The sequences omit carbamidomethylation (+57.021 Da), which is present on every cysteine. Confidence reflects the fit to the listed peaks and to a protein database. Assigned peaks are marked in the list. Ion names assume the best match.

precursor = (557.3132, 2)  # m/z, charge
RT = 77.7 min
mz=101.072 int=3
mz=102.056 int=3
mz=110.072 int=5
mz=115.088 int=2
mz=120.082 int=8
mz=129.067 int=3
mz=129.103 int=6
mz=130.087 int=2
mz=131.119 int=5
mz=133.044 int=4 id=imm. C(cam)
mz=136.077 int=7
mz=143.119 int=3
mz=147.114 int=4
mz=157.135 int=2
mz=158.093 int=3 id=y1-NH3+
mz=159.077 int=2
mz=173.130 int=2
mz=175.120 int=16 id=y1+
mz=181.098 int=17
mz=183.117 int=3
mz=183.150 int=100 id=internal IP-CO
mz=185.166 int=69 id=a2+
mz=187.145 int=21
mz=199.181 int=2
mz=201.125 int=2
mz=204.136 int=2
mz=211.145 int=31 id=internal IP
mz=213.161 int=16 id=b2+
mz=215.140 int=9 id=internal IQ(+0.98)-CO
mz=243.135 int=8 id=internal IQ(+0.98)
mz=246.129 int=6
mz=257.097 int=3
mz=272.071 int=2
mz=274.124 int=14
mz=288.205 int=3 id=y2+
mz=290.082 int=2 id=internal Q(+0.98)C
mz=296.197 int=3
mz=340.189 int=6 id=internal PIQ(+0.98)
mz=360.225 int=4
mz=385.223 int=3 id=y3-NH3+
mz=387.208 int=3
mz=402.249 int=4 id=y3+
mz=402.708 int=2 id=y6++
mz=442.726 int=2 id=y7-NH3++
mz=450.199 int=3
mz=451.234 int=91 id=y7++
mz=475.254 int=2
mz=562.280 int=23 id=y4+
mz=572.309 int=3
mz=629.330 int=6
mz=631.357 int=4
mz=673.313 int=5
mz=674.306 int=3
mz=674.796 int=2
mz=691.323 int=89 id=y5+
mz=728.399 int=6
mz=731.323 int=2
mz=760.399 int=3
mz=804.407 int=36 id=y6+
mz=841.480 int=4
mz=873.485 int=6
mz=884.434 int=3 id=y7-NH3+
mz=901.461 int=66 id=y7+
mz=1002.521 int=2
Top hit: VIPIQ(+0.98)CNIR
Estimated probability: 99%
Other possibilities: none in contention
Modified residues: deamidation on Q5
Calculated monoisotopic mass: 1112.6012 Da
Error: +9.5 ppm
Matched intensity: 75%
Bonds covered: 7 of 8
Observed mass: 1112.612 Da

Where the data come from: The sample material stems from Homo sapiens. Recorded for this sample: method: Q Exactive, LC-MS/MS. Cleaved with trypsin. Precursor fragmentation: HCD.